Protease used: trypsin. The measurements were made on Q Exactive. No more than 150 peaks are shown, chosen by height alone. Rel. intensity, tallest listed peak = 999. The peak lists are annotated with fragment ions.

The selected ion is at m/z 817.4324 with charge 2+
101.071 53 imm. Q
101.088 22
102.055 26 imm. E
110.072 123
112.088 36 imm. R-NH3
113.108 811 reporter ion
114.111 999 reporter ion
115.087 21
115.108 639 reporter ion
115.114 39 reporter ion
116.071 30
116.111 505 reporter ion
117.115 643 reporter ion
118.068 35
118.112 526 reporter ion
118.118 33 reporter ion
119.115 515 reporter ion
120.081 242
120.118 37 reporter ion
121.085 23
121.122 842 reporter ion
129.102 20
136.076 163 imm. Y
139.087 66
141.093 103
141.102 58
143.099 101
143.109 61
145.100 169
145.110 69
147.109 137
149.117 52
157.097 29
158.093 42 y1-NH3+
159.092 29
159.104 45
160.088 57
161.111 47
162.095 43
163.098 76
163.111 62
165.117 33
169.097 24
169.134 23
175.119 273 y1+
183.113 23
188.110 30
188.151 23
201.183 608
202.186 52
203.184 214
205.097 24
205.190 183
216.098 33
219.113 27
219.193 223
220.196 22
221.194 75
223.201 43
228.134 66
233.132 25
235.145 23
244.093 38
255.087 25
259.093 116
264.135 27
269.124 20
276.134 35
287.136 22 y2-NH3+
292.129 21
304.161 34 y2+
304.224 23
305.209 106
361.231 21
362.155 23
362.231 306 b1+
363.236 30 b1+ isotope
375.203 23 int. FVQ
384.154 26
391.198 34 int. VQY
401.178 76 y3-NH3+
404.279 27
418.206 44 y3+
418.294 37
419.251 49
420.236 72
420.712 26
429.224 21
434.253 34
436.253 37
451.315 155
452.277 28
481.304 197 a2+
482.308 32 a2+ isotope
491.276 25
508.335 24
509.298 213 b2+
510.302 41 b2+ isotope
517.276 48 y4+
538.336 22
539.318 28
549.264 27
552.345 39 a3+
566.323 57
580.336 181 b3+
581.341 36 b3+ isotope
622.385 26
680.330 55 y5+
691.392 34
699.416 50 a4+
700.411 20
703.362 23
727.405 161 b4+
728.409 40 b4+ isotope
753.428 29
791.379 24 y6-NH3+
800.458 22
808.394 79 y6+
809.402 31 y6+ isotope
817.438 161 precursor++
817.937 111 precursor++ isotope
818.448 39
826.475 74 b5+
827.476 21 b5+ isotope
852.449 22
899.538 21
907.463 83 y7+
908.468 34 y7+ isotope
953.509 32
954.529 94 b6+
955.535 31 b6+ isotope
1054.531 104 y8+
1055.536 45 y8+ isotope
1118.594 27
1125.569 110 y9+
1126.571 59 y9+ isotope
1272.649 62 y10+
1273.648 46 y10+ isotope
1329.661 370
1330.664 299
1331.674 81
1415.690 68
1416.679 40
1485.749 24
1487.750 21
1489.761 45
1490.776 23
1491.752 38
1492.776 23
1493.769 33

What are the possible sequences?
(itraq8)-GFAFVQYVNER
Posterior probability: 99%

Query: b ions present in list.
b1, b2, b3, b4, b5 and b6.

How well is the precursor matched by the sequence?
The expected m/z is 817.4356, making the error -3.9 ppm.

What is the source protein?
Heterogeneous nuclear ribonucleoproteins C1/C2 (HNRNPC, P07910), residues 51 to 61.